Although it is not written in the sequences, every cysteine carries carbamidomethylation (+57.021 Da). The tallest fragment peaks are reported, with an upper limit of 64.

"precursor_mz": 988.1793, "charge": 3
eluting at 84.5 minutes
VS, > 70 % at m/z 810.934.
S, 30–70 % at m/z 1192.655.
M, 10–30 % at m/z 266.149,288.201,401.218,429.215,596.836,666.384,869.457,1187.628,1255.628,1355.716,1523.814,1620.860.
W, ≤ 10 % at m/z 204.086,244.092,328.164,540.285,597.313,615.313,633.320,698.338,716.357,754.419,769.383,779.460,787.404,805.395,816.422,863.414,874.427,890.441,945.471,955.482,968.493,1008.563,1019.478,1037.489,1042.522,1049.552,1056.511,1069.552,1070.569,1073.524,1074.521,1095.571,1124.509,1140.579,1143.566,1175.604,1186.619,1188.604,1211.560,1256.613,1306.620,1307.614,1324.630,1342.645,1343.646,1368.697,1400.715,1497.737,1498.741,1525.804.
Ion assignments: {"y6": 666.384, "y7 +I": 779.460, "y9 +TQ": 1008.563, "y11 +PS": 1192.655, "y11^2": 596.836, "y12 +Y": 1355.716, "y14 +PA": 1523.814, "y15 +P": 1620.860, "y15^2": 810.934, "b6": 633.320, "b8 +TA": 805.395, "b13": 1342.645, "y20-H2O^2": 1070.569, "b6-H2O": 615.313, "b7-H2O": 716.357, "b8-H2O": 787.404, "b9-H2O": 874.427, "b10-H2O": 1037.489, "b11-H2O": 1124.509, "b12-H2O": 1211.560, "b13-H2O": 1324.630, "int. PPA": 266.149, "int. PPAY": 429.215}
Sequences that fit: {"SSPFTLTASYSSLPPAYPSTQIGTFTIK": "good, 90%"}
Error: +5.0 ppm | Explained intensity: 54% | Bond coverage: 9 of 27 | Measured neutral mass: 2961.516 Da | Residues the ladder does not order: S1-L6, T7-A8, S9-L13, P15-A16, P18-S19, T20-Q21, G23-K28

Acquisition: Taxon: Nasonia vitripennis. Proteolysis was carried out with trypsin. MS used: Q Exactive HF.